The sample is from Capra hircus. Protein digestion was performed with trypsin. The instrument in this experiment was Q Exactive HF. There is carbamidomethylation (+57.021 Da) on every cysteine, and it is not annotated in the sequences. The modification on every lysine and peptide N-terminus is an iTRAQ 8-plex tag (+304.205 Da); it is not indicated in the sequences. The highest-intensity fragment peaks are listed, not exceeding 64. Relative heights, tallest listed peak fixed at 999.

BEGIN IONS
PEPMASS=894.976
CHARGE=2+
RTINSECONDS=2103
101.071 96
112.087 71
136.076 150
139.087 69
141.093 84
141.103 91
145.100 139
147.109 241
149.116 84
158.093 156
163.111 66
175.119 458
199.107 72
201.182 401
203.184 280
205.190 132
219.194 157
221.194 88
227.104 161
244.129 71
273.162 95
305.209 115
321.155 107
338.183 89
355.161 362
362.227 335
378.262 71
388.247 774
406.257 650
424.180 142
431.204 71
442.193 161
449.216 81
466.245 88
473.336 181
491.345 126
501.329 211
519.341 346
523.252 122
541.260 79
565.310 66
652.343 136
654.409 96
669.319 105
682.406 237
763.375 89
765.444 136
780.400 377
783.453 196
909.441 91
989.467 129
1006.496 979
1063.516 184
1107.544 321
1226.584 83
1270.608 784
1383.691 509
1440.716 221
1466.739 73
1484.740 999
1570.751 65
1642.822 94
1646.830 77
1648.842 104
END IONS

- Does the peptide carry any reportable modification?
  No reportable modification.

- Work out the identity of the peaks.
  - 175.119: y1 +R
- 338.183: y2 +Y
- 466.245: y3 +Q
- 565.310: y4 +V
- 652.343: y5 +S
- 780.400: y6 +Q
- 909.441: y7 +E
- 1006.496: y8 +P
- 1107.544: y9 +T
- 1270.608: y10 +Y
- 1383.691: y11 +I
- 406.257: b1 +T
- 519.341: b2 +I
- 682.406: b3 +Y
- 783.453: b4 +T
- 158.093: y1-17
- 321.155: y2-17
- 449.216: y3-17
- 763.375: y6-17
- 989.467: y8-17
- 501.329: b2-18
- 765.444: b4-18
- 378.262: a1
- 491.345: a2
- 654.409: a3
- 199.107: internal TP
- 227.104: internal PE
- 355.161: internal PEQ
- 442.193: internal PEQS
- 541.260: internal PEQSV
- 669.319: internal PEQSVQ
- 101.071: Imm-Q
- 112.087: Imm-R-17
- 136.076: Imm-Y

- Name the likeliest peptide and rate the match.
  TIYTPEQSVQYR
Certainty: near certain

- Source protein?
  Complement C3 (LOC102179374, A0A452ED72), residues 144 to 155.

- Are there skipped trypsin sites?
  None were missed.

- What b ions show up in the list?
  b1, b2, b3 and b4.